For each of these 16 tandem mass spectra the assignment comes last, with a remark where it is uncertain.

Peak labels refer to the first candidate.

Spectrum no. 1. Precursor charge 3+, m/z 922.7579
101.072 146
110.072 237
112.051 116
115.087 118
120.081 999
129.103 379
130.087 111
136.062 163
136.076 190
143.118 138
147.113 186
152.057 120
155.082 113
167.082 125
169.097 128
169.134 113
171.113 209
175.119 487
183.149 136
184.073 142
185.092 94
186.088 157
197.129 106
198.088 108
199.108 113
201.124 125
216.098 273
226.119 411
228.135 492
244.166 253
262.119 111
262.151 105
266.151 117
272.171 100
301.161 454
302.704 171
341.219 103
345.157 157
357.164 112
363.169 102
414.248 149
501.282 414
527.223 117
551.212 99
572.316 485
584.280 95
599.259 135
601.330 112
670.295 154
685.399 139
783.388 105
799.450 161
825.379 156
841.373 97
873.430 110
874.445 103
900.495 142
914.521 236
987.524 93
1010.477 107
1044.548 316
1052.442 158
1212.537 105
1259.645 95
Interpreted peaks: 175.119 y1 | 599.259 y5 | 670.295 y6 | 783.388 y7 | 186.088 b2 | 301.161 y3-H3PO4 | 414.248 y4-H3PO4 | 501.282 y5-H3PO4 | 572.316 y6-H3PO4 | 685.399 y7-H3PO4 | 799.450 y8-H3PO4 | 900.495 y9-H3PO4 | 987.524 y10-H3PO4 | 1044.548 y11-H3PO4 | 1259.645 y13-H3PO4 | 198.088 internal-GSA-H2O | 216.098 internal-GSA | 345.157 internal-FSQ-H2O | 363.169 internal-FSQ | 101.072 Q immonium | 120.081 F immonium
Top candidate: ANNDGLFGSAIGSGFSQGSTNLASIGS(ph)R selected as M+1
ID confidence: 85%
PTMs: phosphorylation on S27 | Monoisotopic mass: 2764.2454 Da | Explained intensity: 44% | Source protein: General negative regulator of transcription subunit 4 (NCU04073, Q7RZE6) | Observed mass: 2765.252 Da (M+1 peak)

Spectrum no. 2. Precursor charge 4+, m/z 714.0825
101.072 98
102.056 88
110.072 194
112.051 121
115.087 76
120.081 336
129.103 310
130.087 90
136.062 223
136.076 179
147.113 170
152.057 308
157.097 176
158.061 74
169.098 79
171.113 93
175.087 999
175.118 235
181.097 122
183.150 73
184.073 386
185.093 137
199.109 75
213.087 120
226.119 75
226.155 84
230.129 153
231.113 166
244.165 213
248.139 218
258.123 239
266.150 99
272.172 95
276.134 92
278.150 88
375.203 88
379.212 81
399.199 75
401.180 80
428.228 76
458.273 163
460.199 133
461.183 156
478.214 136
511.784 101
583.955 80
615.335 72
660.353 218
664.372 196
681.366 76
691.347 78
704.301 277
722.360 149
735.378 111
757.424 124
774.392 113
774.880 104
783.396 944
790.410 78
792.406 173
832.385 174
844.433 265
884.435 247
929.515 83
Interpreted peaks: nothing assigned
Top candidate: unassigned
Observed mass: 2852.301 Da

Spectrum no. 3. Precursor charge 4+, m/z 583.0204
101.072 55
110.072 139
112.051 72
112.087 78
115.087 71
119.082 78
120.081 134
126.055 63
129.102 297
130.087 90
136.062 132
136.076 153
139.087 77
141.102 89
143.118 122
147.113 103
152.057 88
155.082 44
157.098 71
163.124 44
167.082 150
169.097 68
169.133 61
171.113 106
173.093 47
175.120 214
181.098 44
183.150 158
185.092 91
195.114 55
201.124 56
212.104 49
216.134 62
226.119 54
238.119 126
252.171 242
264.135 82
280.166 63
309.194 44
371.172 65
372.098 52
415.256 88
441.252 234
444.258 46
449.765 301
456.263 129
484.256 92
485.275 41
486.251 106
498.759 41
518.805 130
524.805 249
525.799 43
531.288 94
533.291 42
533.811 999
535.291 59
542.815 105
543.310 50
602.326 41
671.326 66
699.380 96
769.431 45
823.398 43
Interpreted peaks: nothing assigned
Top candidate: unknown
Observed mass: 2328.052 Da

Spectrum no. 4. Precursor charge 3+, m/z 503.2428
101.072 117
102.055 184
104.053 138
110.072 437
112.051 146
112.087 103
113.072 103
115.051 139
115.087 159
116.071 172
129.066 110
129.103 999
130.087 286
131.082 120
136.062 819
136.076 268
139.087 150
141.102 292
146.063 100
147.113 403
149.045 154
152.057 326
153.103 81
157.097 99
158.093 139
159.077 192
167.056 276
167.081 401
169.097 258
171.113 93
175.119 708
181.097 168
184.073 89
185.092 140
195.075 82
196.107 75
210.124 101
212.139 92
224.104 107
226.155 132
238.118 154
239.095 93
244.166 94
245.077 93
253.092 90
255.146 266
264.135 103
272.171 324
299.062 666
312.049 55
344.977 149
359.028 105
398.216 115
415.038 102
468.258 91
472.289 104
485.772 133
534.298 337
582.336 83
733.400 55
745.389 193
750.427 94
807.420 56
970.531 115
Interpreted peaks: 175.119 y1 | 272.171 y2 | 472.289 y4 | 745.389 y7 | 970.531 y9 | 485.772 y9^2 | 534.298 y10^2 | 159.077 b2 | 158.093 y1-NH3 | 255.146 y2-NH3 | 131.082 a2 | 102.055 E immonium | 112.087 R-NH3 immonium
Top candidate: TGTT(ph)PPKGSESIPR
ID confidence: 65%
Runners-up: TGT(ph)TPPKGSESIPR, probability 30%
The site of the modification is ambiguous.
Source protein: Serine/threonine protein kinase (stk-39, Q7SBS5) | Observed mass: 1506.707 Da

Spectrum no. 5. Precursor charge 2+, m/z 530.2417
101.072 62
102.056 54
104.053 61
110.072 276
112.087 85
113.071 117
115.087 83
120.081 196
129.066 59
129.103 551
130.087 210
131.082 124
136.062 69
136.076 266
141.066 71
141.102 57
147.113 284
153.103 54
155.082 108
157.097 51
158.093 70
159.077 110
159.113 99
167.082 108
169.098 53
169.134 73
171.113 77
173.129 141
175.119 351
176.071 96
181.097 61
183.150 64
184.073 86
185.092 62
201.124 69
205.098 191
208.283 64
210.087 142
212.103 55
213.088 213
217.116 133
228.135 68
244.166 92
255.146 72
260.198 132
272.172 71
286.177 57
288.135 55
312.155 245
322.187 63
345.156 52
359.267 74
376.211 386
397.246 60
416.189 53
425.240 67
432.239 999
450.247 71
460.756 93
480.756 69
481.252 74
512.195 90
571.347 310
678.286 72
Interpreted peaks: 147.113 y1 | 260.198 y2 | 359.267 y3 | 571.347 y5 | 286.177 y5^2 | 159.077 b2 | 129.103 y1-H2O | 130.087 y1-NH3 | 141.066 b2-H2O | 131.082 a2 | 481.252 prec-H3PO4^2 | 312.155 internal-PDV | 425.240 internal-PDVL | 136.076 Y immonium
Top candidate: GTS(ph)YPDVLK
ID confidence: 75%
Runners-up: GT(ph)SYPDVLK, probability 15%; GTSY(ph)PDVLK, probability 5%
The site of the modification is ambiguous.
Source protein: Serine protease 1 (PRSS1, P00760) | Observed mass: 1058.469 Da

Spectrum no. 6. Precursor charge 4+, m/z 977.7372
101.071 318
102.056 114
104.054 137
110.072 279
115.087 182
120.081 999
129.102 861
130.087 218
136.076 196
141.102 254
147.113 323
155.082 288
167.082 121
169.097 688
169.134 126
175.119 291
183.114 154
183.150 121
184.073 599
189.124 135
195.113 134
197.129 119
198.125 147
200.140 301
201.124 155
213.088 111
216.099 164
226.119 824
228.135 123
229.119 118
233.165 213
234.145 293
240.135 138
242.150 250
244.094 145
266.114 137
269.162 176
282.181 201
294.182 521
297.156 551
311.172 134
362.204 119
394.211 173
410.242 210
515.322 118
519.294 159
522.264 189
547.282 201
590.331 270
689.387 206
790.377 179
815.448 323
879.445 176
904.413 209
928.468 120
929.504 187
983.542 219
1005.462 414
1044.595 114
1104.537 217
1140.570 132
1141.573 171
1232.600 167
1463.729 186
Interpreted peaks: 147.113 y1 | 234.145 y2 | 362.204 y3 | 547.282 y5 | 790.377 y7 | 904.413 y8 | 1005.462 y9 | 1104.537 y10 | 1232.600 y11 | 216.099 b2 | 129.102 y1-H2O | 130.087 y1-NH3 | 311.172 b3-H2O | 101.071 a1 | 226.119 internal-APG | 240.135 internal-APA | 282.181 internal-PAI | 294.182 internal-PPV | 297.156 internal-PQA | 394.211 internal-PQAP | 410.242 internal-PAIQ | 519.294 internal-PPVPQ | 590.331 internal-PPVPQA | 102.056 E immonium | 110.072 H immonium | 120.081 F immonium
Top candidate: QSIFGS(ph)HDKNLTGIPPVPQAPGAPAIQVTNNENAQSK selected as M+2
ID confidence: 45%
Runners-up: QSIFGSHDKNLT(ph)GIPPVPQAPGAPAIQVTNNENAQSK selected as M+2, probability 30%; QS(ph)IFGSHDKNLTGIPPVPQAPGAPAIQVTNNENAQSK selected as M+2, probability 10%
The site of the modification is ambiguous.
Source protein: Filamentation protein (NCU16652, U9W303) | Observed mass: 3906.920 Da (M+2 peak)

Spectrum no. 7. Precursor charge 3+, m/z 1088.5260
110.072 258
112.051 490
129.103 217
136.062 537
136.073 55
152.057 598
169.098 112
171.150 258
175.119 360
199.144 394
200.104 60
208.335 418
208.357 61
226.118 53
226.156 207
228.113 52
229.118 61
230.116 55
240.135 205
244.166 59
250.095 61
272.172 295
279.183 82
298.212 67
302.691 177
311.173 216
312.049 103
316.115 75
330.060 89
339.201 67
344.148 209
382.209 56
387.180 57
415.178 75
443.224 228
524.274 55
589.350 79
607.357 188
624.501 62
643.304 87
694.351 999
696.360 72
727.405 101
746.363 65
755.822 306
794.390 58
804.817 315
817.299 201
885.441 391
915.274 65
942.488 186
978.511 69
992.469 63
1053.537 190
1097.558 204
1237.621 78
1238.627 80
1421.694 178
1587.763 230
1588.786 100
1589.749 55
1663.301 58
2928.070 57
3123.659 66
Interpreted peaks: 175.119 y1 | 272.172 y2 | 885.441 y9 | 443.224 y9^2 | 1053.537 y11 | 1237.621 y13 | 1421.694 y15 | 199.144 b2 | 298.212 b3 | 1587.763 y17-H3PO4 | 794.390 y17-H3PO4^2 | 942.488 y20-H3PO4^2 | 1097.558 y24-H3PO4^2 | 524.274 b5-H2O | 171.150 a2 | 240.135 internal-AAP | 311.173 internal-AAPA | 316.115 internal-DEA | 344.148 internal-VED | 1238.627 y13 M+1
Top candidate: VVVEDEASAAPAAAPKAPS(ph)PSPSPAPPSGSSTPR selected as M+1
ID confidence: 85%
PTMs: phosphorylation on S19 | Monoisotopic mass: 3261.5555 Da | Explained intensity: 36% | Source protein: DnaJ domain-containing protein (NCU06052, Q7S4Z8) | Observed mass: 3262.556 Da (M+1 peak)

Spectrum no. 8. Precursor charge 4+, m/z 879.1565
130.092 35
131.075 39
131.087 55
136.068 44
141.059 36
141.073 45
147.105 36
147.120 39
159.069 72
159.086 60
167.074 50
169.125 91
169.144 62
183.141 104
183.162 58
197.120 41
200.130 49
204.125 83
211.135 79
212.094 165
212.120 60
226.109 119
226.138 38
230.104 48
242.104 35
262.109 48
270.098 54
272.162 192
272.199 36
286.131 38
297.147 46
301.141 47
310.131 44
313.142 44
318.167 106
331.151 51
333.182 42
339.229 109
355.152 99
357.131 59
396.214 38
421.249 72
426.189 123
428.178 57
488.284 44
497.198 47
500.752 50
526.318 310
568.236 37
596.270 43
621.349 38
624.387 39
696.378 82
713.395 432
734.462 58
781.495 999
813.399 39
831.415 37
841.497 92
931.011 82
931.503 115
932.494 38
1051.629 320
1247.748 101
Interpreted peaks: nothing assigned
Top candidate: unidentified
Observed mass: 3512.597 Da

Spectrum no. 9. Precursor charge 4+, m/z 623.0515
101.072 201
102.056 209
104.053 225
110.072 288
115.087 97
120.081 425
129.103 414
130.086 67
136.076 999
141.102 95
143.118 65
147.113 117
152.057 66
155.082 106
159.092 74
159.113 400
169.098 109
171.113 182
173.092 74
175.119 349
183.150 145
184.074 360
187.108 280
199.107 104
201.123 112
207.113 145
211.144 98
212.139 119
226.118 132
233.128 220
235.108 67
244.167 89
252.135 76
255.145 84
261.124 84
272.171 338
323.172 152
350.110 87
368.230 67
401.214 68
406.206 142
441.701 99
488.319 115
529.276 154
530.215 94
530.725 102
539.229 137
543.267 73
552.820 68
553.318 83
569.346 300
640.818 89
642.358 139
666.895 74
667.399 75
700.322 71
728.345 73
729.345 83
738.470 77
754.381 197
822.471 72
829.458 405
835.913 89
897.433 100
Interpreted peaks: 175.119 y1 | 272.171 y2 | 401.214 y3 | 529.276 y4 | 642.358 y5 | 187.108 b2 | 255.145 y2-NH3 | 169.098 b2-H2O | 159.113 a2 | 101.072 Q immonium | 102.056 E immonium | 120.081 F immonium
Top candidate: SVVSFAVS(ph)DDQKAEFGVLQEPR selected as M+1
ID confidence: 45%
Runners-up: SVVS(ph)FAVSDDQKAEFGVLQEPR selected as M+1, probability 35%; S(ph)VVSFAVSDDQKAEFGVLQEPR selected as M+1, probability 5%
The site of the modification is ambiguous.
Source protein: BTB domain-containing protein (NCU08847, V5INL1) | Observed mass: 2488.177 Da (M+1 peak)

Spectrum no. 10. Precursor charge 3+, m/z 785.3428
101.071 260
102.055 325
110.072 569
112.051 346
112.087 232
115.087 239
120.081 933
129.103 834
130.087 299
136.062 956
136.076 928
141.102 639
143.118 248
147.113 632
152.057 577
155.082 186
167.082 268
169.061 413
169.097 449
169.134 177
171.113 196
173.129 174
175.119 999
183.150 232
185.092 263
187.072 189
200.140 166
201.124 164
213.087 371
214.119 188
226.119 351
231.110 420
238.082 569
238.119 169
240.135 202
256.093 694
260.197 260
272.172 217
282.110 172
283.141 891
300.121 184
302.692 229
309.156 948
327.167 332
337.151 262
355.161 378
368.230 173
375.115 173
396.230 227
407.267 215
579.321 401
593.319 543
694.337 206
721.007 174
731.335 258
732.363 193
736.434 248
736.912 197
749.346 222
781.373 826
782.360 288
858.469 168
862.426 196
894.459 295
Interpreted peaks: 147.113 y1 | 260.197 y2 | 407.267 y3 | 579.321 y5 | 694.337 y6 | 781.373 y7 | 894.459 y8 | 187.072 b2 | 129.103 y1-H2O | 130.087 y1-NH3 | 169.061 b2-H2O | 256.093 b3-H3PO4 | 355.161 b4-H3PO4 | 102.055 a1 | 283.141 internal-PAN | 375.115 internal-SDGD | 120.081 F immonium | 136.076 Y immonium
Top candidate: EGS(ph)VPANINGEM(ox)YISDGDFIK selected as M+2
ID confidence: 70%
Runners-up: EGSVPANINGEM(ox)Y(ph)ISDGDFIK selected as M+2, probability 15%; EGS(ph)VPANIN(deam)GEM(ox)YISDGDFIK selected as M+1, probability 10%
Source protein: KH domain-containing protein (NCU01665, V5IQ47) | Observed mass: 2353.007 Da (M+2 peak)

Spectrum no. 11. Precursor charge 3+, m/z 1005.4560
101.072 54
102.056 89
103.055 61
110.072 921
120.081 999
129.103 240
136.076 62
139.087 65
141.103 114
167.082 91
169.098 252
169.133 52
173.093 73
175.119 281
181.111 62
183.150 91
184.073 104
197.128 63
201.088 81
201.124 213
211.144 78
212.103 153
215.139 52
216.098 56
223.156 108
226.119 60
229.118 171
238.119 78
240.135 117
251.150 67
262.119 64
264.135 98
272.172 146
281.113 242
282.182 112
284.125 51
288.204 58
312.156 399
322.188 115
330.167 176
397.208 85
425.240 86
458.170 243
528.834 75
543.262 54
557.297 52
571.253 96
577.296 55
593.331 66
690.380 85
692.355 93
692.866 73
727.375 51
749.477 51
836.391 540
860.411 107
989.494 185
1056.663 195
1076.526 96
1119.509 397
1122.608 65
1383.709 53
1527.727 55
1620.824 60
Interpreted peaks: 175.119 y1 | 322.188 y2 | 226.119 y3^2 | 836.391 y7 | 1119.509 y10 | 102.056 a1 | 282.182 internal-IPA | 284.125 internal-PAD | 312.156 internal-DTL-H2O | 330.167 internal-DTL | 397.208 internal-IPAD | 101.072 Q immonium | 110.072 H immonium | 120.081 F immonium | 136.076 Y immonium
Top candidate: EPAPS(ph)YRQSFDTLAHIPADPNSSEFR selected as M+2
ID confidence: 25%
Runners-up: EPAPSY(ph)RQSFDTLAHIPADPNSSEFR selected as M+2, probability 15%; EPAPSYRQS(ph)FDTLAHIPADPNSSEFR selected as M+2, probability 10%; EPAPSYRQSFDT(ph)LAHIPADPNSSEFR selected as M+2, probability 5%
The site of the modification is ambiguous.
Observed mass: 3013.346 Da (M+2 peak)

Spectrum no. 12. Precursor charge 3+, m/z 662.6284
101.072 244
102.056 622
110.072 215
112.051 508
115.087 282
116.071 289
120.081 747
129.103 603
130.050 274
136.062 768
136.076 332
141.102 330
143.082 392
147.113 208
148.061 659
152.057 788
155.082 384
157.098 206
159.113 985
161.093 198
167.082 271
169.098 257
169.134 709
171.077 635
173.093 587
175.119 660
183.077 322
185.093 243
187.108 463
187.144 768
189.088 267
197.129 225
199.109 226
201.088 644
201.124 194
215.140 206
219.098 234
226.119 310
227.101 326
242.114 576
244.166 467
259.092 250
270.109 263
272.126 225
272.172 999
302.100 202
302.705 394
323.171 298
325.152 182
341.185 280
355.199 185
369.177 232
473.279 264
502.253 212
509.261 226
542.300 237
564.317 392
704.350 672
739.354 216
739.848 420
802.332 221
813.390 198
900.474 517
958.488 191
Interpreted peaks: 175.119 y1 | 272.172 y2 | 802.332 y6 | 201.088 b2 | 704.350 y6-H3PO4 | 900.474 y8-H3PO4 | 183.077 b2-H2O | 270.109 b3-H2O | 369.177 b4-H2O | 102.056 a1 | 173.093 a2 | 272.126 internal-EAA | 110.072 H immonium
Top candidate: EASVEAAAEEPVPEHS(ph)PR selected as M+1
ID confidence: 85%
PTMs: phosphorylation on S16 | Monoisotopic mass: 1983.8575 Da | Explained intensity: 25% | Source protein: BIR-domain-containing protein (NCU06621, Q7S9P5) | Observed mass: 1984.863 Da (M+1 peak)

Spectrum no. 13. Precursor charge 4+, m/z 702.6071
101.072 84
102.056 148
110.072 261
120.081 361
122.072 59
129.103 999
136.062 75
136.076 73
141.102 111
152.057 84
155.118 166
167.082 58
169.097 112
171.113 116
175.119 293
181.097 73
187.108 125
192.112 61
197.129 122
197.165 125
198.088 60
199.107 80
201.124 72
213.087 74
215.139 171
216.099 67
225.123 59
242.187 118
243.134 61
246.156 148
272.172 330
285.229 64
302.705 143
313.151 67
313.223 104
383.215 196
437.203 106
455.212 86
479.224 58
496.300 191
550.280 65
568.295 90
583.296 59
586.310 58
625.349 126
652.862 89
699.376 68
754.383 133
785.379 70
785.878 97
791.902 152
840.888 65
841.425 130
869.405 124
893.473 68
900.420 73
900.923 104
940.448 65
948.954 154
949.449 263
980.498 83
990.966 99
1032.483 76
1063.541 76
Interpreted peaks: 175.119 y1 | 272.172 y2 | 840.888 y16^2 | 243.134 b2 | 586.310 b5 | 583.296 y6-H3PO4 | 791.902 y16-H3PO4^2 | 225.123 b2-H2O | 455.212 b4-H2O | 568.295 b5-H2O | 102.056 a1 | 215.139 a2 | 101.072 Q immonium
Top candidate: EIETLIQSLVGESRPVSVSTGANS(ph)PR selected as M+1
ID confidence: 65%
Runners-up: EIETLIQSLVGESRPVS(ph)VSTGANSPR selected as M+1, probability 5%; EIETLIQSLVGESRPVSVS(ph)TGANSPR selected as M+1, probability 5%; EIETLIQSLVGES(ph)RPVSVSTGANSPR selected as M+1, probability 5%
The site of the modification is ambiguous.
Source protein: Cytoplasmic dynein 1 intermediate chain 2 (ro-6, Q7S2K7) | Observed mass: 2806.399 Da (M+1 peak)

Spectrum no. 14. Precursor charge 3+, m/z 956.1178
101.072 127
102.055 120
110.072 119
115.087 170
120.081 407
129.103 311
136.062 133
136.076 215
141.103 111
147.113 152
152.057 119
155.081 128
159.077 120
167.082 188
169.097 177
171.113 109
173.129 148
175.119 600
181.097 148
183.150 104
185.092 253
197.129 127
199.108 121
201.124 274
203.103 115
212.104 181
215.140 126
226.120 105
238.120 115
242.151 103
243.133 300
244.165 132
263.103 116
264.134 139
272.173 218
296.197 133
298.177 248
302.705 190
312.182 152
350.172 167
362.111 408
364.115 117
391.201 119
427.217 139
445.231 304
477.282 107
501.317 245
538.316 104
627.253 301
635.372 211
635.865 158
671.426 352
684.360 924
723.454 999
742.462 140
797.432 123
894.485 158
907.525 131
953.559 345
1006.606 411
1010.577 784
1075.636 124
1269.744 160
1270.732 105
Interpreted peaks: 175.119 y1 | 501.317 y5 | 671.426 y7 | 742.462 y8 | 953.559 y10 | 477.282 y10^2 | 1010.577 y11 | 201.124 b2 | 296.197 b3-H2O | 173.129 a2 | 242.151 internal-AGL | 102.055 E immonium
Top candidate: ISIEESM(ox)EPASADS(ph)PTLGPNAGLGGLVR selected as M+2
ID confidence: 50%
Runners-up: ISIEES(ph)M(ox)EPASADSPTLGPNAGLGGLVR selected as M+2, probability 20%; ISIEESM(ox)EPASADSPT(ph)LGPNAGLGGLVR selected as M+2, probability 10%; ISIEESM(ox)EPAS(ph)ADSPTLGPNAGLGGLVR selected as M+2, probability 5%
The site of the modification is ambiguous.
Source protein: Uncharacterized protein (NCU05575, Q7S6Y8) | Observed mass: 2865.332 Da (M+2 peak)

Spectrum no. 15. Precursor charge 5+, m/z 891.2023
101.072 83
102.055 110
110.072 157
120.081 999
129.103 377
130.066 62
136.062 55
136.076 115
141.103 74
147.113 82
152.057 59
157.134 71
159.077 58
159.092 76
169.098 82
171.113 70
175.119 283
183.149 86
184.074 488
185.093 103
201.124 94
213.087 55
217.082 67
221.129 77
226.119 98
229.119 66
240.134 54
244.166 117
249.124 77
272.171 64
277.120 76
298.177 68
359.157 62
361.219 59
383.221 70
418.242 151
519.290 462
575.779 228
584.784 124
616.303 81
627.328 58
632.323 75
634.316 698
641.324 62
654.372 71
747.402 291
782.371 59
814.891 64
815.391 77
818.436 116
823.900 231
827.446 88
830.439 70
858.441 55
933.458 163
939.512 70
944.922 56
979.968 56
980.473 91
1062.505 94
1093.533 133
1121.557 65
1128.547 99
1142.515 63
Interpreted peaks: 175.119 y1 | 361.219 y3 | 418.242 y4 | 519.290 y5 | 634.316 y6 | 747.402 y7 | 818.436 y8 | 933.458 y9 | 1062.505 y10 | 359.157 b3 | 823.900 b15^2 | 979.968 b18^2 | 616.303 y6-H2O | 226.119 b2-H2O | 814.891 b15-H2O^2 | 815.391 b15-NH3^2 | 1128.547 b21-H3PO4^2 | 141.103 internal-PA-CO | 159.077 internal-AS | 169.098 internal-PA | 185.093 internal-PD-CO | 201.124 internal-SL | 213.087 internal-PD | 217.082 internal-DT | 221.129 internal-TF-CO | 229.119 internal-ID | 249.124 internal-TF | 277.120 internal-FE | 101.072 Q immonium | 102.055 E immonium | 110.072 H immonium | 120.081 F immonium | 980.473 b18^2 M+1
Top candidate: DKDSQPDHQRPASLAPTNLS(ph)DPDDKDTDTFEDAIDTGSVR selected as M+2
ID confidence: 45%
Runners-up: DKDSQPDHQRPASLAPTNLSDPDDKDTDT(ph)FEDAIDTGSVR selected as M+2, probability 15%; DKDSQPDHQRPASLAPTNLSDPDDKDT(ph)DTFEDAIDTGSVR selected as M+2, probability 10%; DKDS(ph)QPDHQRPASLAPTNLSDPDDKDTDTFEDAIDTGSVR selected as M+2, probability 10%
The site of the modification is ambiguous.
Observed mass: 4450.975 Da (M+2 peak)

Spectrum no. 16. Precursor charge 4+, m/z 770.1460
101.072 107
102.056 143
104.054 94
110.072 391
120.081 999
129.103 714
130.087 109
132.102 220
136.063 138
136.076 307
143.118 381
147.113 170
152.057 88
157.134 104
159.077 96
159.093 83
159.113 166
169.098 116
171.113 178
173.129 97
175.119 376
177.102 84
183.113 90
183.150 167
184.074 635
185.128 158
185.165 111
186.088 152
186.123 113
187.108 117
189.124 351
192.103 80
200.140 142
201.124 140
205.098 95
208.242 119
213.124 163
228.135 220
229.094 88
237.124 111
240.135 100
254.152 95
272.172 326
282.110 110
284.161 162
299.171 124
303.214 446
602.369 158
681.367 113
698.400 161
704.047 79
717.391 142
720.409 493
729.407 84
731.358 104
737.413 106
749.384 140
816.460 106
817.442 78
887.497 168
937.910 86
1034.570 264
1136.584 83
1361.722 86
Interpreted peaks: 175.119 y1 | 303.214 y2 | 602.369 y5 | 717.391 y6 | 816.460 y7 | 887.497 y8 | 1034.570 y9 | 1361.722 y13 | 681.367 y13^2 | 187.108 b2 | 169.098 b2-H2O | 749.384 b8-H3PO4 | 159.113 a2 | 228.135 internal-IGG | 229.094 internal-GGN | 299.171 internal-ALN | 120.081 F immonium
Top candidate: SVS(ph)PDPIAANASLALNIGGNVFAVDALDKR selected as M+2
ID confidence: 65%
Runners-up: SVSPDPIAANAS(ph)LALNIGGNVFAVDALDKR selected as M+2, probability 10%; S(ph)VSPDPIAANASLALNIGGNVFAVDALDKR selected as M+2, probability 10%
The site of the modification is ambiguous.
Source protein: SH3 domain-containing protein (NCU10905, A7UWG5) | Observed mass: 3076.555 Da (M+2 peak)

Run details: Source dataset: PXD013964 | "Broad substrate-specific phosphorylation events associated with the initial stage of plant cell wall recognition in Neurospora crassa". This sample is of Neurospora crassa origin. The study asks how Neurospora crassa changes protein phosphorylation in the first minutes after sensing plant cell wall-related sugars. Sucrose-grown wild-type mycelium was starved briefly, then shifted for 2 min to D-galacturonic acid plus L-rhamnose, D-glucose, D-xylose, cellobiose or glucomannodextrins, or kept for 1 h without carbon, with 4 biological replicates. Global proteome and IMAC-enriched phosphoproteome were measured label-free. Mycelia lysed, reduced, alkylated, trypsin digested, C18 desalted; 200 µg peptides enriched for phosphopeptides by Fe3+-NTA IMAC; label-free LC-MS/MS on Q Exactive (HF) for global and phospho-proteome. The enzyme used for digestion was trypsin.